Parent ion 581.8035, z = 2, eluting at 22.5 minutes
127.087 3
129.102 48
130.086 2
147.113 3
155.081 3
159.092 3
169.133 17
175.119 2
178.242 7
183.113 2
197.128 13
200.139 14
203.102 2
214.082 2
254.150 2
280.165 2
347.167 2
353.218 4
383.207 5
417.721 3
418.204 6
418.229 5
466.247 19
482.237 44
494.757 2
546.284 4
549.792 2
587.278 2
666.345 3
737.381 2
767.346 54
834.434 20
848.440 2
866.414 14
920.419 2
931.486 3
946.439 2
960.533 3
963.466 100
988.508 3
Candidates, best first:
* AKPVWYAGRD, probability 0.99
Molecular formula: C54H79N15O14
Calculated monoisotopic mass: 1161.5931 Da
Error: -0.6 ppm
Backbone bonds with an ion: 6 of 9
From protein: 2-oxoglutarate dehydrogenase complex component E1 (OGDH, Q02218)
Position in protein: 980-989
Species: Homo sapiens
Peptide ends: one end was not made by the enzyme
Ions assigned:
y8: 963.466
y6: 767.346
y8^2+: 482.237
internal PV-28: 169.133
y7: 866.414
b2: 200.139
internal PV: 197.128
y4: 418.204
internal PVW: 383.207
y9^2+: 546.284
W immonium: 159.092
b2-17: 183.113
b3-17: 280.165
y3: 347.167
y8-17: 946.439

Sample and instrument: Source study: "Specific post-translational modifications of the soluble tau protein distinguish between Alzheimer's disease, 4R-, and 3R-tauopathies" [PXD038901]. Sample species: Homo sapiens. The digest was prepared with trypsin. For these measurements the instrument was Orbitrap Fusion Lumos and fragmentation was done by HCD.